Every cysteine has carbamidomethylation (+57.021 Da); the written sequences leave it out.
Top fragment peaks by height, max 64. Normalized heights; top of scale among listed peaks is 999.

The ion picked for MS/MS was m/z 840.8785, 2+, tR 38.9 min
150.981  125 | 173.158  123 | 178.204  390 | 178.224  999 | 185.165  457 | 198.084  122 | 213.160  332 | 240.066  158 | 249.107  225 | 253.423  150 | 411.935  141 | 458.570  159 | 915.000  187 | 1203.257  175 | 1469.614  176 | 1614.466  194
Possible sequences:
1) IVACDGK(gg)NTGSNTTE (confidence 0.60)
Observed mass: 1679.742 Da
Marked peaks: a2 = 185.165; b2 = 213.160; y2 = 249.107

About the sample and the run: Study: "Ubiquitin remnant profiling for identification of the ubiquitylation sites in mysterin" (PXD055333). The sample was sourced from Homo sapiens. The sample: strain: HEK293T; material: cells; genotype: mysterin wild type overexpression; extract: K-ε-GG ubiquitin remnant peptide enrichment. Digested with trypsin. MS/MS on Orbitrap Fusion Lumos, fragmentation by HCD.